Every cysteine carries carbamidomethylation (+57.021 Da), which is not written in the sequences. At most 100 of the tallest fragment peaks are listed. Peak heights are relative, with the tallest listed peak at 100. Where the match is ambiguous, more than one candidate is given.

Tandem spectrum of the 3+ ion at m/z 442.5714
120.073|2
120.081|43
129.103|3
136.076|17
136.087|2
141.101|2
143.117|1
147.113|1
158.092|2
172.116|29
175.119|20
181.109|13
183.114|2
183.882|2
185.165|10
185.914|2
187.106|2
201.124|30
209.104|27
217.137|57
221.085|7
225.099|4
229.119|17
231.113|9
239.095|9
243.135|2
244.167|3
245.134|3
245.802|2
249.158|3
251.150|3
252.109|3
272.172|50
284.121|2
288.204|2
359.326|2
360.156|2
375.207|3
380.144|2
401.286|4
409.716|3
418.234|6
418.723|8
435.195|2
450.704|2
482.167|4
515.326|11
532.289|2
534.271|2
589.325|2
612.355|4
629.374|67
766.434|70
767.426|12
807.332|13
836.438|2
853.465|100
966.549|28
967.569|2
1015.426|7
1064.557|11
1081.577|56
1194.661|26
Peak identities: y1-NH3 at 158.092, y1 at 175.119, internal-LS-H2O at 183.114, internal-LS at 201.124, a2 at 217.137, internal-SH at 225.099, internal-LD at 229.119, b2 at 245.134, internal-HN at 252.109, y2 at 288.204, b3 at 360.156, y6-NH3^2 at 375.207, y3 at 401.286, y7-H2O^2 at 418.234, y7-NH3^2 at 418.723, y4 at 515.326, y9-H2O^2 at 532.289, y10-NH3^2 at 589.325, y5 at 629.374, y6 at 766.434, y7-NH3 at 836.438, y7 at 853.465, y8 at 966.549, y9-NH3 at 1064.557, y9 at 1081.577, y10 at 1194.661
ID: MLDLSHNNLLR - 60%; else MLDLSHNNILR - 40%
Neutral mass: 1324.692 Da

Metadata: Species in the dataset: Spodoptera frugiperda and Trichoplusia ni. Experimental condition: strain: High Five; material: cells; extract: tryptic peptides, high pH reversed-phase prefractionated; method: MaxQuant Andromeda peak list, HCD FTMS. Protease: trypsin. Fragment peaks have been charge-reduced to 1+ wherever their charge could be determined.